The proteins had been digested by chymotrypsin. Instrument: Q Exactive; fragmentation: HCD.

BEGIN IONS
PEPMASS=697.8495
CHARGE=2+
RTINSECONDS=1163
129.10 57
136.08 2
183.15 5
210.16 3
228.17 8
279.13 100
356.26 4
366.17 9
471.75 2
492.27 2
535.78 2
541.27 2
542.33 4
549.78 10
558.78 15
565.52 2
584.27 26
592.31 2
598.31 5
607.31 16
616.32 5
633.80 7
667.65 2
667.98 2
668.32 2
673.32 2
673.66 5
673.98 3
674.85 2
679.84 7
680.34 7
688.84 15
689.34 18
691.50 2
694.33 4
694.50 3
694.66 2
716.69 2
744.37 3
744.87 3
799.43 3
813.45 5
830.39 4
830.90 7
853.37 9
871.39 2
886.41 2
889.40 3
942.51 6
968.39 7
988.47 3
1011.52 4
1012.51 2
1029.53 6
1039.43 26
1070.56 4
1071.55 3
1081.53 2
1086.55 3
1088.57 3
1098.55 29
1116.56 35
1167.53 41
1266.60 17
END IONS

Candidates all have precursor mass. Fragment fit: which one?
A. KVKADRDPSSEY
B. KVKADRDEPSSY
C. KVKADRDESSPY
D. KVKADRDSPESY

Which one? C, KVKADRDESSPY. b and y ions that find a matching peak: 12 for A, 14 for B, 18 for C and 12 for D.

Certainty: 0.99
Peak labels: {"Imm-Y": 136.08, "b2-H2O": 210.16, "b2": 228.17, "y2": 279.13, "b3": 356.26, "y3": 366.17, "b8²⁺": 471.75, "b5": 542.33, "b10-H2O²⁺": 549.78, "b10²⁺": 558.78, "y10²⁺": 584.27, "b11-H2O²⁺": 598.31, "b11²⁺": 607.31, "y11²⁺": 633.80, "p-H2O²⁺": 688.84, "p-NH3²⁺": 689.34, "b7": 813.45, "y7": 853.37, "y8": 968.39, "b9-H2O": 1011.52, "b9-NH3": 1012.51, "b9": 1029.53, "y9": 1039.43, "a10": 1088.57, "b10-H2O": 1098.55, "b10": 1116.56, "y10": 1167.53, "y11": 1266.60}